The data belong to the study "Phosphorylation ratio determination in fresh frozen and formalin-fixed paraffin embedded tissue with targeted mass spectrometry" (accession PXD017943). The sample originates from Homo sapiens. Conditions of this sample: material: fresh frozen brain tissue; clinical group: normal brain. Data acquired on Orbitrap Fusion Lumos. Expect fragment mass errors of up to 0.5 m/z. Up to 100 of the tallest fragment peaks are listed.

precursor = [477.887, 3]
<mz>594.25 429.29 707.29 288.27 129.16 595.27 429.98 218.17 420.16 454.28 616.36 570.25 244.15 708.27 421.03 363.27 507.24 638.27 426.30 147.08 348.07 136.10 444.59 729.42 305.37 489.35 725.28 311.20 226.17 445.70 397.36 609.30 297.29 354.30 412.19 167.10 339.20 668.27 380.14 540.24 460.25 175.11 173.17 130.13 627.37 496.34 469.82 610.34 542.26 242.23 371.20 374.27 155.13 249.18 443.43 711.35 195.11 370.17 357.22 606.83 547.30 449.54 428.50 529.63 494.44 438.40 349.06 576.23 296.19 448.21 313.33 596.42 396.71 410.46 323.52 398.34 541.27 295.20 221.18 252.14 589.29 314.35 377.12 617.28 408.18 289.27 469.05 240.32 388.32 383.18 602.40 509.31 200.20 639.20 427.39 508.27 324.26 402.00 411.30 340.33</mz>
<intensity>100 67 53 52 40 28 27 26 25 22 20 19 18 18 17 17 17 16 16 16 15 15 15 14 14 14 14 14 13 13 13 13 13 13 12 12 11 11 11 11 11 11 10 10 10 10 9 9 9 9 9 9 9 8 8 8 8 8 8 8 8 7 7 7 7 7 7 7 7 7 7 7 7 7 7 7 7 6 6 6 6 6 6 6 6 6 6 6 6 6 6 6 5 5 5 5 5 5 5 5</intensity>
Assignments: 147.08 [y1] | 218.17 [y2] | 420.16 [y4] | 507.24 [y5] | 594.25 [y6] | 707.29 [y7] | 244.15 [b2] | 725.28 [b6] | 363.27 [b6^2+] | 589.29 [y12-H3PO4^2+] | 226.17 [b2-H2O] | 540.24 [b5-H3PO4] | 383.18 [a3] | 129.16 [a1 or y1-H2O] | 354.30 [y7^2+ or b6-H2O^2+] | 638.27 [b5 or y12^2+] | 508.27 [y5 iso1] | 595.27 [y6 iso1] | 708.27 [y7 iso1]
Peptide call: RSS[Phospho]LNSISSSDAK
ID confidence: 70%
Runners-up: RS[Phospho]SLNSISSSDAK, 20%; RSSLNS[Phospho]ISSSDAK, 5%
Source protein: Dual specificity calcium/calmodulin-dependent 3',5'-cyclic nucleotide phosphodiesterase 1C (PDE1C, Q14123)
Location: 467-479
Protein's organism: Homo sapiens